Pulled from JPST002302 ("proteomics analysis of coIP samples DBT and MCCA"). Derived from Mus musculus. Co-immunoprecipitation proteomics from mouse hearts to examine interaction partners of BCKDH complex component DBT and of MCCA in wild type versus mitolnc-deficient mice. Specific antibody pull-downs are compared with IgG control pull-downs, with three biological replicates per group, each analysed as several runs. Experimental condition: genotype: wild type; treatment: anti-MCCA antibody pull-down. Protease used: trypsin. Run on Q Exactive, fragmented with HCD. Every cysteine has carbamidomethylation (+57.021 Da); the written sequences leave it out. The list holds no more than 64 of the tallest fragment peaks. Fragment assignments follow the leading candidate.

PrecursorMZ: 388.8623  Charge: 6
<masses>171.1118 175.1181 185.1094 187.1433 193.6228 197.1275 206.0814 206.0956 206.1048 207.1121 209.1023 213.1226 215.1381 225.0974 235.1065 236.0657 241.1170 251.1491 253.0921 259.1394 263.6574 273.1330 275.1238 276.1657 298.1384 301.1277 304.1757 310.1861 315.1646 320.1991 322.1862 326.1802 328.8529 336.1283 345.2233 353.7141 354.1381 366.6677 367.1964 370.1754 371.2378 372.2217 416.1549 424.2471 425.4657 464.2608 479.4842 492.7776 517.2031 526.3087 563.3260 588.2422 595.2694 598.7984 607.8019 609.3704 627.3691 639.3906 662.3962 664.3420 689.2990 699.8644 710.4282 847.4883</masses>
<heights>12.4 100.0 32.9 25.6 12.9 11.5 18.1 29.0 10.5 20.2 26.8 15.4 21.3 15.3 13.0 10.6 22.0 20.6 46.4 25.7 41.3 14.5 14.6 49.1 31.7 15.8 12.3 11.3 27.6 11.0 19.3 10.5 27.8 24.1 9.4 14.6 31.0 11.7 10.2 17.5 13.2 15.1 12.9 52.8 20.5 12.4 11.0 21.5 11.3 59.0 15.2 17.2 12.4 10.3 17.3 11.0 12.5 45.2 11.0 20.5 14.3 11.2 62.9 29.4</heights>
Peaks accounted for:
y1+ 175.12
y2+ 276.17
y4+ 526.31
y4++ 263.66
y5+ 639.39
y5++ 320.20
y6+ 710.43
y7+ 847.49
y7++ 424.25
y8++ 492.78
y8+++ 328.85
y9+++ 367.20
y10++ 607.80
y11++ 664.34
y12++ 699.86
b1+ 171.11
b3+ 315.16
y2-NH3+ 259.14
y3-H2O+ 371.24
y3-NH3+ 372.22
y10-H2O++ 598.80
b2-NH3+ 241.12
b3-NH3+ 298.14
int(LT-CO) 187.14
int(LT-H2O) 197.13
int(YA-CO) 207.11
int(HA) 209.10
int(LT) 215.14
int(DH-CO) 225.10
int(YA) 235.11
int(LH) 251.15
int(DH) 253.09
int(HY-CO) 273.13
int(HH) 275.12
int(HY) 301.13
int(HAL) 322.19
int(TDH-H2O) 336.13
int(TDH) 354.14
int(DHY) 416.15
int(TDHY) 517.20
Likeliest peptide: [+42.0106]-KSGVTDHYALDDHHALHLTR
Conf.: 90%
Mods: acetylation on the N-terminus
Elemental formula: C101H154N32O32
Bonds covered: 13 of 19
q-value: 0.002
Source protein: Methylcrotonoyl-CoA carboxylase beta chain, mitochondrial (Mccc2, Q3ULD5)
Protein positions: 269-288
Organism: Mus musculus
Measured neutral mass: 2327.130 Da
Order not fixed by the main ion series: S2-G3, V4-Y8, H17-L18